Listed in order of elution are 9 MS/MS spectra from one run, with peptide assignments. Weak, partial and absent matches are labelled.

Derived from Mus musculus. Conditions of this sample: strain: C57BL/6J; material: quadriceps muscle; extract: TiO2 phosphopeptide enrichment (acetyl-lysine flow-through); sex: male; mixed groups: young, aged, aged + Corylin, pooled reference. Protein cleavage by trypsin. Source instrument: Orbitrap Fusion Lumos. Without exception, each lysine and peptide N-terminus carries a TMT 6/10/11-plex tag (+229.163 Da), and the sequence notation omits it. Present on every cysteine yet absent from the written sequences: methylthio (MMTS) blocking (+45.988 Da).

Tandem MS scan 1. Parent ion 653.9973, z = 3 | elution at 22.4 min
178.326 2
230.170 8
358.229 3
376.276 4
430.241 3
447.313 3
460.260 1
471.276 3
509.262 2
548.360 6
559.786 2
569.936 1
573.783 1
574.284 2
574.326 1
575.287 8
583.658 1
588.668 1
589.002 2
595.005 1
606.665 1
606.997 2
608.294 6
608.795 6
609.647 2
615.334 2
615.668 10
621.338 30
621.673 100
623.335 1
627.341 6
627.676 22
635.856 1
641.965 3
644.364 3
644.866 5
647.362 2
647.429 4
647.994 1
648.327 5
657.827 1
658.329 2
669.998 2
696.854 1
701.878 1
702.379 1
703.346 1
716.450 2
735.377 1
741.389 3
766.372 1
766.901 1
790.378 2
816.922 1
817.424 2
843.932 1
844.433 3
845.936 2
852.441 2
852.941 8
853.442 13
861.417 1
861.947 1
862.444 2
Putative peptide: TEDQSARES[+79.9663]VTAK
Probability: 99%
Other contenders: none in contention
Error: -0.8 ppm | From protein: Cardiomyopathy-associated protein 5 (Cmya5, Q70KF4) | Measured neutral mass: 1958.970 Da
Identified fragments:
376.276	y1
447.313	y2
548.360	y3
647.429	y4
460.260	b2
575.287	b3
703.346	b4
790.378	b5
861.417	b6
509.262	b7²⁺
573.783	b8²⁺
716.450	y5-H3PO4
644.364	y10-H3PO4²⁺
701.878	y11-H3PO4²⁺
608.294	b9-H3PO4²⁺
657.827	b10-H3PO4²⁺
621.338	p-H3PO4³⁺
647.994	p-H2O³⁺
648.327	p-NH3³⁺
230.170	tag ion
574.284	b8²⁺+i
608.795	b9-H3PO4²⁺+i
644.866	y10-H3PO4²⁺+i
658.329	b10-H3PO4²⁺+i
702.379	y11-H3PO4²⁺+i

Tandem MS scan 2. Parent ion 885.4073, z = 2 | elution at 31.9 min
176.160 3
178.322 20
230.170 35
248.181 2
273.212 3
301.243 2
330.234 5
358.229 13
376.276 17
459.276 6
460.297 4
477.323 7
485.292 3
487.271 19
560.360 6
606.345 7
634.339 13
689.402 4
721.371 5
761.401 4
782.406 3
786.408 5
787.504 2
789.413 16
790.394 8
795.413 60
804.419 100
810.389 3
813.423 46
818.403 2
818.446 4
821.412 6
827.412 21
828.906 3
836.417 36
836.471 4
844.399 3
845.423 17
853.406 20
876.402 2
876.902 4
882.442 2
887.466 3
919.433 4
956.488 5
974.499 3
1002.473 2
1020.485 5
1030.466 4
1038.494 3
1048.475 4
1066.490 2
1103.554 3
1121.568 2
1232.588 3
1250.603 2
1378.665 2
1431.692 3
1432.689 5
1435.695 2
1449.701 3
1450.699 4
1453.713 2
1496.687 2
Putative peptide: QEFSS[+79.9663]EEM[+15.9949]TK
Probability: 95%
Other contenders: none in contention
Error: +0.2 ppm | Measured neutral mass: 1768.800 Da
Identified fragments:
376.276	y1
477.323	y2
882.442	y5
358.229	b1
487.271	b2
634.339	b3
721.371	b4
460.297	y2-NH3
560.360	y3-CH4SO
689.402	y4-CH4SO
818.446	y5-CH4SO
1038.494	y7-H3PO4
790.394	b5-H3PO4
919.433	b6-H3PO4
1048.475	b7-H3PO4
330.234	a1
459.276	a2
606.345	a3
836.417	p-H3PO4²⁺
853.406	p-CH4SO²⁺
876.402	p-H2O²⁺
230.170	tag ion
876.902	p-H2O²⁺+i

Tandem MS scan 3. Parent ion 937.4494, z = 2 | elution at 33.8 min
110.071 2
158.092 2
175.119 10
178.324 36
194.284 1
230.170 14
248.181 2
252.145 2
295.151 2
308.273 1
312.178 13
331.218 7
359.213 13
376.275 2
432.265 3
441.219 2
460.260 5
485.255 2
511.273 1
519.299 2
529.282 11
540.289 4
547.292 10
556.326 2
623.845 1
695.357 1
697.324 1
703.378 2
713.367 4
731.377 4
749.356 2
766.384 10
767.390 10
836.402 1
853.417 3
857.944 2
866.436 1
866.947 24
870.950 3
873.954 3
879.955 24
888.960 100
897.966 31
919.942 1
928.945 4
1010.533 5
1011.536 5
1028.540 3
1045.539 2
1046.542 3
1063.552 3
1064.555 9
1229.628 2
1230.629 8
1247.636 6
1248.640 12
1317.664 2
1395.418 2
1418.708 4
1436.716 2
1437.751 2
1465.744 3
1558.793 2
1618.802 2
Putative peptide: ETS[+79.9663]PSPLSPEVEHR
Probability: 50%
Other contenders: ETSPS[+79.9663]PLSPEVEHR, 45%
From protein: Cardiomyopathy-associated protein 5 (Cmya5, Q70KF4) | Measured neutral mass: 1872.884 Da
Identified fragments for the first candidate:
175.119	y1
312.178	y2
441.219	y3
540.289	y4
766.384	y6
853.417	y7
1063.552	y9
1247.636	y11
359.213	b1
460.260	b2
158.092	y1-NH3
295.151	y2-NH3
749.356	y6-NH3
1045.539	y9-H2O
1229.628	y11-H2O
529.282	b3-H3PO4
713.367	b5-H3PO4
1010.533	b8-H3PO4
331.218	a1
432.265	a2
110.071	imm H
230.170	tag ion
1011.536	b8-H3PO4+i

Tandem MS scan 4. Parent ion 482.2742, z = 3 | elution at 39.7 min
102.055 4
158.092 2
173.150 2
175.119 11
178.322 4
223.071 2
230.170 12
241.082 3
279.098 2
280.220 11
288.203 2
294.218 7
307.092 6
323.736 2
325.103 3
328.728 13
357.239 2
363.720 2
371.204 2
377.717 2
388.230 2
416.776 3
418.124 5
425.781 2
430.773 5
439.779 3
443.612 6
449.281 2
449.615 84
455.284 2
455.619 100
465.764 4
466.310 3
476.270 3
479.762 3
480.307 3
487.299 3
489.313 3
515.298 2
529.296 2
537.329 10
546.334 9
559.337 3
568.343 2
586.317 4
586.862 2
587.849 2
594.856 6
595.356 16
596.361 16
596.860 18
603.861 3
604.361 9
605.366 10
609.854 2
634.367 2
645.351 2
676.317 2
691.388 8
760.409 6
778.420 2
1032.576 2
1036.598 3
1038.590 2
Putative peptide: KS[+79.9663]GFVNVR
Probability: 99%
Other contenders: none in contention
Error: +0.2 ppm | From protein: Titin (Ttn, A2ASS6) | Measured neutral mass: 1443.801 Da
Identified fragments:
175.119	y1
388.230	y3
487.299	y4
634.367	y5
691.388	y6
294.218	b1²⁺
377.717	b2²⁺
479.762	b4²⁺
529.296	b5²⁺
586.317	b6²⁺
158.092	y1-NH3
371.204	y3-NH3
760.409	y7-H3PO4
328.728	b2-H3PO4²⁺
357.239	b3-H3PO4²⁺
430.773	b4-H3PO4²⁺
480.307	b5-H3PO4²⁺
537.329	b6-H3PO4²⁺
586.862	b7-H3PO4²⁺
449.615	p-H3PO4³⁺
476.270	p-H2O³⁺
230.170	tag ion

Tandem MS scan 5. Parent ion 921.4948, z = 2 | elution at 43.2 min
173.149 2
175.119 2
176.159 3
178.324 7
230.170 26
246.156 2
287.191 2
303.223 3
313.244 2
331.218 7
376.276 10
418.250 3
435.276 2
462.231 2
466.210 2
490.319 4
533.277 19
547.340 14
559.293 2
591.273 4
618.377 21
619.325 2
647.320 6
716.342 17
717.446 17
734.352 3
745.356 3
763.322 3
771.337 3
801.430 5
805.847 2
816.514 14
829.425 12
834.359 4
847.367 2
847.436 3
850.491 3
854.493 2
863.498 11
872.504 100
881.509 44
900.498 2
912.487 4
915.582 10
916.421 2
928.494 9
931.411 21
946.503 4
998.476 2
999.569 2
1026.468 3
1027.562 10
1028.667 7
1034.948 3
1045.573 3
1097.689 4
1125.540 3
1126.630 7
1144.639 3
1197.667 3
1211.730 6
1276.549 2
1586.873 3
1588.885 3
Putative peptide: TSDNS[+79.9663]IVVVAGNK
Probability: 99%
Other contenders: none in contention
Error: +2.7 ppm | From protein: Myosin-binding protein C, fast-type (Mybpc2, Q5XKE0) | Measured neutral mass: 1840.975 Da
Identified fragments:
376.276	y1
490.319	y2
547.340	y3
618.377	y4
717.446	y5
816.514	y6
915.582	y7
1028.667	y8
331.218	b1
418.250	b2
533.277	b3
647.320	b4
1026.468	b7
1125.540	b8
1097.689	y9-H3PO4
1211.730	y10-H3PO4
716.342	b5-H3PO4
829.425	b6-H3PO4
928.494	b7-H3PO4
1027.562	b8-H3PO4
1126.630	b9-H3PO4
1197.667	b10-H3PO4
303.223	a1
619.325	a4
998.476	a7
872.504	p-H3PO4²⁺
912.487	p-H2O²⁺
230.170	tag ion

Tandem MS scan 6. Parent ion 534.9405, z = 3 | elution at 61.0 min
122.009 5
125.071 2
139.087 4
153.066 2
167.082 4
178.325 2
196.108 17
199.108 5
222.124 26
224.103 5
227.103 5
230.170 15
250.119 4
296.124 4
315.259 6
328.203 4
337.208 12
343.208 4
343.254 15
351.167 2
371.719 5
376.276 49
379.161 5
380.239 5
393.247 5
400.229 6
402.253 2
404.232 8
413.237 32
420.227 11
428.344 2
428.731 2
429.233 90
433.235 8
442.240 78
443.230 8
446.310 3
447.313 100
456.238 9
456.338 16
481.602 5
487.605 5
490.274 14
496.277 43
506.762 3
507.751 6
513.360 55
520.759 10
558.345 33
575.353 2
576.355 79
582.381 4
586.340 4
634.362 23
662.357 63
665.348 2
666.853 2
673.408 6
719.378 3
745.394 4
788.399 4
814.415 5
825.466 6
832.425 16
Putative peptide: LLGCTS[+79.9663]PEAK
Probability: 95%
Other contenders: none in contention
Error: +2.0 ppm | From protein: Immunoglobulin-like and fibronectin type III domain-containing protein 1 (Igfn1, Q3KNY0) | Measured neutral mass: 1601.800 Da
Identified fragments:
376.276	y1
447.313	y2
576.355	y3
673.408	y4
337.208	y4²⁺
343.254	b1
456.338	b2
513.360	b3
662.357	b4
558.345	y3-H2O
328.203	y4-H2O²⁺
371.719	y5-H3PO4²⁺
745.394	b5-H2O
832.425	b6-H3PO4
315.259	a1
428.344	a2
634.362	a4
199.108	int(PE-CO)
227.103	int(PE)
230.170	tag ion

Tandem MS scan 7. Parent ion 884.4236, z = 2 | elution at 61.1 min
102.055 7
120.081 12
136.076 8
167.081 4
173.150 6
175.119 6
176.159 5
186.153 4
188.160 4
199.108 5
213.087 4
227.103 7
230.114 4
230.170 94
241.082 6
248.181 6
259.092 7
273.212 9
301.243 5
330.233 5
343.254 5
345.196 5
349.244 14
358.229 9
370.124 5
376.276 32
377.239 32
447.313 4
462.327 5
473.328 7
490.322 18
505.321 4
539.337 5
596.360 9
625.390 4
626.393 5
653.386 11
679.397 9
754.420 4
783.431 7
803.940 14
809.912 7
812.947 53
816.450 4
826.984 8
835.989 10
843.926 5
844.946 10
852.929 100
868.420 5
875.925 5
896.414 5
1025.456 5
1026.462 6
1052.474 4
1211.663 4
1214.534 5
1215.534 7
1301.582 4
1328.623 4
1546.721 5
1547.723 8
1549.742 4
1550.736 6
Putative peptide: FLYY[+79.9663]EM[+15.9949]GYK
Probability: 98%
Other contenders: none in contention
Error: -4.0 ppm | From protein: Glycerol-3-phosphate dehydrogenase, mitochondrial (Gpd2, Q64521) | Measured neutral mass: 1766.833 Da
Identified fragments:
376.276	y1
539.337	y2
596.360	y3
377.239	b1
490.322	b2
653.386	b3
896.414	b4
1025.456	b5
679.397	y4-CH4SO
1214.534	y7-CH4SO
349.244	a1
462.327	a2
625.390	a3
868.420	a4
102.055	imm E
120.081	imm F
136.076	imm Y
230.170	tag ion
1215.534	y7-CH4SO+i

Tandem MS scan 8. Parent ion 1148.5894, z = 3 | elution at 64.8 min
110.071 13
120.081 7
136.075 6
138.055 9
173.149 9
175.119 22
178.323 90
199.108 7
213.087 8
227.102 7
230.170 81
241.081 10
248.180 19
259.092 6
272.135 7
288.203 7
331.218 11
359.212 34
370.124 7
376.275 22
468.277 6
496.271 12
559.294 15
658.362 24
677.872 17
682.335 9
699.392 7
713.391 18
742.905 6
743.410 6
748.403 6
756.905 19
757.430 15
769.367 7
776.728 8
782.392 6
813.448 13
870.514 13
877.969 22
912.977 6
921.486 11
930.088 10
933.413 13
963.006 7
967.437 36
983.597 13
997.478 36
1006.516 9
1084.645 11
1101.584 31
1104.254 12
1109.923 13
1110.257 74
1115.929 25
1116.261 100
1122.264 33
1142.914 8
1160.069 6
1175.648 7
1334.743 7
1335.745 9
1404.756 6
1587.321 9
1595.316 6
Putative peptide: EHGESLDKASIEST[+79.9663]SSYTLLVVGNVNR
Probability: 55%
Other contenders: EHGESLDKASIESTS[+79.9663]SYTLLVVGNVNR, 30%; EHGESLDKASIES[+79.9663]TSSYTLLVVGNVNR, 15%
From protein: Titin (Ttn, A2ASS6) | Measured neutral mass: 3442.746 Da
Identified fragments for the first candidate:
175.119	y1
559.294	y5
658.362	y6
757.430	y7
870.514	y8
983.597	y9
1084.645	y10
1334.743	y12
359.212	b1
496.271	b2
682.335	b4
769.367	b5
997.478	b7
677.872	b8²⁺
713.391	b9²⁺
756.905	b10²⁺
813.448	b11²⁺
877.969	b12²⁺
921.486	b13²⁺
272.135	y2-NH3
1404.756	y13-NH3
912.977	b13-NH3²⁺
963.006	b14-H3PO4²⁺
1006.516	b15-H3PO4²⁺
331.218	a1
468.277	a2
1115.929	p-H3PO4³⁺
1142.914	p-NH3³⁺
110.071	imm H
136.075	imm Y
230.170	tag ion
1335.745	y12+i

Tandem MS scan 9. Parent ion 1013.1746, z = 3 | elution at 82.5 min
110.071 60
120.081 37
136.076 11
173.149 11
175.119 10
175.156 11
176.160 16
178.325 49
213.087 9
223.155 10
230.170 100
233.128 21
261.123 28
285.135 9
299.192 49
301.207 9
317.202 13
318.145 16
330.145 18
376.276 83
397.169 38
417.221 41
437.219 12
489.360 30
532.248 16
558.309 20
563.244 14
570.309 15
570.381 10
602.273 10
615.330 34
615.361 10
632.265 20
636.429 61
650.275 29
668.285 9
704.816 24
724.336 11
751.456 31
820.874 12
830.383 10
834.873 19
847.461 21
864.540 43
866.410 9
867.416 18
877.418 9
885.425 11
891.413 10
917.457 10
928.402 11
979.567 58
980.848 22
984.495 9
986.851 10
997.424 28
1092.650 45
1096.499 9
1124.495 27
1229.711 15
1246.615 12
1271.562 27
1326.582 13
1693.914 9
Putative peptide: S[+79.9663]PSSPYSVETPYGFHLDLDFLK
Probability: 90%
Other contenders: none in contention
Error: +3.0 ppm | From protein: KN motif and ankyrin repeat domain-containing protein 3 (Kank3, Q9Z1P7) | Measured neutral mass: 3036.502 Da
Identified fragments:
376.276	y1
489.360	y2
636.429	y3
751.456	y4
864.540	y5
979.567	y6
1092.650	y7
1229.711	y8
615.361	y8²⁺
1693.914	y12
847.461	y12²⁺
397.169	b1
668.285	b4
928.402	b6
563.244	b3-H2O
570.309	b4-H3PO4
650.275	b4-H2O
917.457	b7-H3PO4
997.424	b7-H2O
1096.499	b8-H2O
1246.615	b10-H3PO4
1326.582	b10-H2O
233.128	int(PY-CO)
261.123	int(PY)
285.135	int(FH)
318.145	int(PYG)
602.273	int(PYGFH)
110.071	imm H
120.081	imm F
136.076	imm Y
230.170	tag ion